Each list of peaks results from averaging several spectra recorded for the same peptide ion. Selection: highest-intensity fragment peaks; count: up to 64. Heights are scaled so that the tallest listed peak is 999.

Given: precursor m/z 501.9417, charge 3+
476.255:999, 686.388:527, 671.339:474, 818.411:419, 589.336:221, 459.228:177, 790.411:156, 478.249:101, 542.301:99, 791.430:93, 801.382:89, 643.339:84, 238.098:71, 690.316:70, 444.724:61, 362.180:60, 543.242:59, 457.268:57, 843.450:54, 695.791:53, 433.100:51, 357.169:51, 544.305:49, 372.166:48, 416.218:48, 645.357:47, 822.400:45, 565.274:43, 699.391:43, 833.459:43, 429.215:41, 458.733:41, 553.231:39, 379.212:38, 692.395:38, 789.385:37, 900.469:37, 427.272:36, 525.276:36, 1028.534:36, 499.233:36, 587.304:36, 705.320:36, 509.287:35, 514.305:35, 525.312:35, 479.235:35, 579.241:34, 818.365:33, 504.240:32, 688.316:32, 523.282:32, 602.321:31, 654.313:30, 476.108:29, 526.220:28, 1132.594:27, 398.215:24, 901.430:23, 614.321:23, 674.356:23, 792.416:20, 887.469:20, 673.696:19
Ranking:
1. KWGGIEFPLPFGR (prob. 0.99)
Elemental formula: C74H106N18O16
Intensity explained: 66%
Bonds covered: 8 of 12
Residues the ladder does not order: K1-G3, F11-R13
Marked peaks:
int GGIE: 357.169
y3-17: 362.180
y3: 379.212
b4: 429.215
y4-17: 459.228
y4: 476.255
a5: 514.305
b5-17: 525.276
b5: 542.301
y5: 589.336
a6: 643.339
b6-17: 654.313
b6: 671.339
y6: 686.388
a7: 790.411
b7-17: 801.382
b7: 818.411
y7: 833.459
b9: 1028.534
y10: 1132.594

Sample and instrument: The biological source of the sample is Zea mays. The experiment used CID for fragmentation.